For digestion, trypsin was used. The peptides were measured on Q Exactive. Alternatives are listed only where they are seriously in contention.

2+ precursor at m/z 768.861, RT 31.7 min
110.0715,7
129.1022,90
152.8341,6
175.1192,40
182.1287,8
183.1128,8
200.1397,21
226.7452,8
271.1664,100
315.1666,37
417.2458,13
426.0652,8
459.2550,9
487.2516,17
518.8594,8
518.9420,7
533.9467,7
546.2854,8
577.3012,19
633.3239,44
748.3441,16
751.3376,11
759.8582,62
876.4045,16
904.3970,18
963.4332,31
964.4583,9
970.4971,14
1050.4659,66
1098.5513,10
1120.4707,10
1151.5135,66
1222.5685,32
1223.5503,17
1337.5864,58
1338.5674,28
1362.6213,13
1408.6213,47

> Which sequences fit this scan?
KADATSSQDSELER
Probability correct: 99%
Alternatives: -

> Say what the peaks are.
* 175.12 = y1
* 182.13 = b2-H2O
* 183.11 = b2-NH3
* 200.14 = b2
* 315.17 = b3
* 417.25 = y3
* 459.26 = a5
* 487.25 = b5
* 546.29 = y4
* 633.32 = y5
* 748.34 = y6
* 759.86 = parent-H2O^2+
* 876.40 = y7
* 904.40 = b9
* 963.43 = y8
* 1050.47 = y9
* 1120.47 = b11
* 1151.51 = y10
* 1222.57 = y11
* 1337.59 = y12
* 1362.62 = b13
* 1408.62 = y13

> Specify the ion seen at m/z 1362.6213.
m/z 1362.6213 represents b13, namely the first 13 residues (KADATSSQDSELE), charge 1+.

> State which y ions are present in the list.
y1, y3, y4, y5, y6, y7, y8, y9, y10, y11, y12 and y13.

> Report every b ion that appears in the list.
b2, b3, b5, b9, b11 and b13.

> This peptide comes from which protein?
Protein phosphatase EYA3 (EYA3, Q99504, Homo sapiens), residues 291 to 304.